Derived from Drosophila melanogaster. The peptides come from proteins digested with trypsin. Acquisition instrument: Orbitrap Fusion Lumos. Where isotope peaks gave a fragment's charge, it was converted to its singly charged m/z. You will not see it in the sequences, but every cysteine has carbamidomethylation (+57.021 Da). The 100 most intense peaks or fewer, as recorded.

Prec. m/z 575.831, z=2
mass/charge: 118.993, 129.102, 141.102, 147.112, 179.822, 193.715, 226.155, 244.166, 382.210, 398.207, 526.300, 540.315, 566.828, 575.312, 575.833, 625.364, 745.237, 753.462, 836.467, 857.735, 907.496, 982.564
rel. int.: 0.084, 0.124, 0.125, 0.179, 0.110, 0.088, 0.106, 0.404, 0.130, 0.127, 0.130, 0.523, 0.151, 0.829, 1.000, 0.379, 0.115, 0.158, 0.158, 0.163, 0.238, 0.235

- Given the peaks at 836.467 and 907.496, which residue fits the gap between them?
  The gap equals 71.029 and corresponds to alanine (A), which has a residue mass of 71.037.

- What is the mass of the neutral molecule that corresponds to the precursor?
  From (m/z − 1.00728) × 2 we get 1149.647 Da.

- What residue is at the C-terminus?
  Lysine, K.

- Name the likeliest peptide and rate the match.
  APSAAKPAAAAPK (secure)

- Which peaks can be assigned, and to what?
  y1-18 at 129.102, a2 at 141.102, y1 at 147.112, y2-18 at 226.155, y2 at 244.166, internal PAAAA at 382.210, b5 at 398.207, b6 at 526.300, y12(2+) at 540.315, precursor-18(2+) at 566.828, precursor(2+) at 575.833, y7 at 625.364, y8 at 753.462, b10 at 836.467, b11 at 907.496, y11 at 982.564

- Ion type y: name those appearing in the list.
  y1, y2, y7, y8, y11 and y12.

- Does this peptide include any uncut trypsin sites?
  No missed cleavages.

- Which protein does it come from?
  IP17216p (RpL23a, A1A6X4), residues 27 to 39.

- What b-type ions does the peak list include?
  b5, b6, b10 and b11.